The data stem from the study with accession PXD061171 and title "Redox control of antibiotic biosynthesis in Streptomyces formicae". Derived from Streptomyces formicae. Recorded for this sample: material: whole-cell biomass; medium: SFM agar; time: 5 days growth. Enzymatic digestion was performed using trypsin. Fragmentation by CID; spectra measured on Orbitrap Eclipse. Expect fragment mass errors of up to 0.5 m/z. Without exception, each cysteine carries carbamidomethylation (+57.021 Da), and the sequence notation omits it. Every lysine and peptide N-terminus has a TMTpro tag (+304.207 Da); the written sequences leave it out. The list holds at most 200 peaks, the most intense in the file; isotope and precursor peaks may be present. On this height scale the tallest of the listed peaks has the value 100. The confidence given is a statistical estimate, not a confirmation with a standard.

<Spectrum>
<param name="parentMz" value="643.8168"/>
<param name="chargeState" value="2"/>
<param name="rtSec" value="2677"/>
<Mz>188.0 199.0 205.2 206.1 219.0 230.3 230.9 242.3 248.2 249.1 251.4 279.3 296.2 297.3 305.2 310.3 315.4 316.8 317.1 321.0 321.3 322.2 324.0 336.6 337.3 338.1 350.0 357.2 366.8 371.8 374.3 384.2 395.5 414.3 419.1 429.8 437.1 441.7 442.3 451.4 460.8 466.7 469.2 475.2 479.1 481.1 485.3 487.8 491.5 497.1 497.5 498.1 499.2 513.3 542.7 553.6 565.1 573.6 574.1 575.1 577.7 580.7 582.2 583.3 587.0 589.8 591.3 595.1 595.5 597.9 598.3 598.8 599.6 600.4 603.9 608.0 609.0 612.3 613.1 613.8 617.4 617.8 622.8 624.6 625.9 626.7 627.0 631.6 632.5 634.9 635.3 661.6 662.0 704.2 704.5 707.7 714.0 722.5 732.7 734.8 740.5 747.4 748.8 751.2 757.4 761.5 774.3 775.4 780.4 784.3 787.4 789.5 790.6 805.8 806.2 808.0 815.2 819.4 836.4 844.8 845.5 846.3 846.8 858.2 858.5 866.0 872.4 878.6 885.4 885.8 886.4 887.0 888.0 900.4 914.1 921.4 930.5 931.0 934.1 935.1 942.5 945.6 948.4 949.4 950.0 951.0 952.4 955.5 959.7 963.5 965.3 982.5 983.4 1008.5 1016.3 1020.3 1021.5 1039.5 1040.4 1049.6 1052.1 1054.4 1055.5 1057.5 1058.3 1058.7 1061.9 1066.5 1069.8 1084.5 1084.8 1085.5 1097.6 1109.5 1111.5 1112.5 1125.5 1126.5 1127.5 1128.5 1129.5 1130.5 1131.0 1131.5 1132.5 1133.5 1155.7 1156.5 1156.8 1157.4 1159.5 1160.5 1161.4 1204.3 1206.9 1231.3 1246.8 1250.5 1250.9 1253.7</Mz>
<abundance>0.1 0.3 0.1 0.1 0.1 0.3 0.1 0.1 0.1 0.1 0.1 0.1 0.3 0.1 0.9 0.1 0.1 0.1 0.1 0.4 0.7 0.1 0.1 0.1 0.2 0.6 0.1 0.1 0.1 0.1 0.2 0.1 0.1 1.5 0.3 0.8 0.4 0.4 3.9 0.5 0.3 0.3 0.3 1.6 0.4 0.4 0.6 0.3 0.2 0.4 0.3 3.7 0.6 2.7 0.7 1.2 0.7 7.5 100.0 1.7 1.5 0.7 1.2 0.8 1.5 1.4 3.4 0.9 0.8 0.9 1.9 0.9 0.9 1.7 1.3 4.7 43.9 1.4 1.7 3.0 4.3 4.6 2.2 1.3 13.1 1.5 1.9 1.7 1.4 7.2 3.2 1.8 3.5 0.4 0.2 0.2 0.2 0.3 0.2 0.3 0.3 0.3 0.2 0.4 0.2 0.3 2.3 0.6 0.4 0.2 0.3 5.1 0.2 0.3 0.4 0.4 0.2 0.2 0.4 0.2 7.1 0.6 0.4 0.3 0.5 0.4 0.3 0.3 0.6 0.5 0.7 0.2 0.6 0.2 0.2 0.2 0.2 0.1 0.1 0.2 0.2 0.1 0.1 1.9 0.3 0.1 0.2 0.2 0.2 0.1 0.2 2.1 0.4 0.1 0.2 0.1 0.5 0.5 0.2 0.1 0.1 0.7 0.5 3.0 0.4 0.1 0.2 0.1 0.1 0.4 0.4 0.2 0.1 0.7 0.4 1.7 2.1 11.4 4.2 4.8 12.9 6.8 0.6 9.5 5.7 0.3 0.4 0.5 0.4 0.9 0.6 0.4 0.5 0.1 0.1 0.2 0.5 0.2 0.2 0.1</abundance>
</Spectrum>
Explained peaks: {"634.9": "prec-H2O 2+", "845.5": "y6", "789.5": "b4", "442.3": "b1", "498.1": "y3", "513.3": "b2", "774.3": "y5", "775.4": "y5 isotope", "846.3": "y6 isotope", "499.2": "y3 isotope", "790.6": "b4 isotope"}
Match: HAFECYR
Estimated confidence: 99%
Mods: only the fixed ones | Formula: C51[13C]7H84N14[15N]2O15S | Theoretical neutral mass: 1285.6198 Da | Precursor error: -0.6 ppm | Cleavages seen: 3 of 6 | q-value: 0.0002 | Observed mass: 1285.619 Da